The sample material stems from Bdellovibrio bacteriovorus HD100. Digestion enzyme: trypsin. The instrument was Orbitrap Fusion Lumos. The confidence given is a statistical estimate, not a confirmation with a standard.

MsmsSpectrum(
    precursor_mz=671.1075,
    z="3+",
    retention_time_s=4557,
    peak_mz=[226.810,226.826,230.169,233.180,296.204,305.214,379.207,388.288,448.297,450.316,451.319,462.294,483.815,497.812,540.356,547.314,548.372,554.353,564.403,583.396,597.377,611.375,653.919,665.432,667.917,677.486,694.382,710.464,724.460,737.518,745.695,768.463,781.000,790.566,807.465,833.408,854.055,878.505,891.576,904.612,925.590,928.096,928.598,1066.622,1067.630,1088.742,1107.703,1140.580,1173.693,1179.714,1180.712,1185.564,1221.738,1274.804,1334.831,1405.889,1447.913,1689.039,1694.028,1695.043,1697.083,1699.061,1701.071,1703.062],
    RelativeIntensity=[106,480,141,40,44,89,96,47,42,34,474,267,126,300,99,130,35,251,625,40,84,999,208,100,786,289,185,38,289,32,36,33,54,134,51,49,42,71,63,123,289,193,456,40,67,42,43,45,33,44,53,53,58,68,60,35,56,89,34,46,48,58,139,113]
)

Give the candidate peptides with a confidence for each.
1) [+304.2071]-K[+304.2071]GEAINLILK[+304.2071] 99%

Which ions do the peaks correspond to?
305.214 tag ion; 451.319 y(1); 462.294 b(3)++; 497.812 b(4)++; 554.353 b(5)++; 564.403 y(2); 611.375 b(6)++; 665.432 precursor-NH3+++; 667.917 b(7)++; 677.486 y(3); 724.460 b(8)++; 737.518 b(1); 781.000 b(9)++; 790.566 y(4); 904.612 y(5); 1088.742 y(7); 1107.703 b(5); 1221.738 b(6); 1274.804 y(9); 1334.831 b(7); 1447.913 b(8)